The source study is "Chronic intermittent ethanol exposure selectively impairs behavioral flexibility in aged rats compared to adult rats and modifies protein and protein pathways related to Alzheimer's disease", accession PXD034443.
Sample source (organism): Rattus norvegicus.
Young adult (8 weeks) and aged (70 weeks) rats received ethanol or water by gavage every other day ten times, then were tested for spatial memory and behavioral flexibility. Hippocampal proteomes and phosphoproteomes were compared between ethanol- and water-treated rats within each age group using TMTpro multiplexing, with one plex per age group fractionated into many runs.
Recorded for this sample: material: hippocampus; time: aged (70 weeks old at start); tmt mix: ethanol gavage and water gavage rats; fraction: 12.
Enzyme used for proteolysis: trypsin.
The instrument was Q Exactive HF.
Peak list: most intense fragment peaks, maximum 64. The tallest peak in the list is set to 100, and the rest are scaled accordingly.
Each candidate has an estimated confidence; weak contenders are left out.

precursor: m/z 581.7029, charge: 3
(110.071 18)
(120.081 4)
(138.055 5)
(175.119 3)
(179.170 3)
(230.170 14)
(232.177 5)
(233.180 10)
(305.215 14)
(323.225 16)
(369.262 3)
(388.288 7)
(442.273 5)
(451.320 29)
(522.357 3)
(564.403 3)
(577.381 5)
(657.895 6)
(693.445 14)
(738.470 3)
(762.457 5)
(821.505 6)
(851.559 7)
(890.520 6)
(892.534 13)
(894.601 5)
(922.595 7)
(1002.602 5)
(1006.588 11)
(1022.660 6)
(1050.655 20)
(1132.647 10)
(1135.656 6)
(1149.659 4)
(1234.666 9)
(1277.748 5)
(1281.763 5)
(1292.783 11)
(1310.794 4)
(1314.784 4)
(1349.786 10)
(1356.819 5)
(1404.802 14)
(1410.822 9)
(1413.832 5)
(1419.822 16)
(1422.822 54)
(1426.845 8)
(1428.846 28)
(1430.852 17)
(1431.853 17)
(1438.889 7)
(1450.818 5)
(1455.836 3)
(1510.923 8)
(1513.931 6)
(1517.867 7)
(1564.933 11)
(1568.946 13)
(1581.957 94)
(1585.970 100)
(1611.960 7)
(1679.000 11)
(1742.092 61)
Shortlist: {"(+304.21)-K(+304.21)NAQLEK(+304.21)": 0.99}
Modified residues: a TMTpro tag on the N-terminus, a TMTpro tag on K1 and a TMTpro tag on K7
Molecular formula: C59[13C]21H138N14[15N]6O21
Matched intensity: 17%
Cleavages seen: 5 of 6
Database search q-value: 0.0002
Precursor neutral mass: 1742.087 Da
Stretches of unproven order: L5-E6
Peak assignments:
451.320,y1
693.445,y3
821.505,y4
892.534,y5
1006.588,y6
369.262,b1++
851.559,b2
922.595,b3
1050.655,b4
1292.783,b6
894.601,a3
1022.660,a4
305.215,tag ion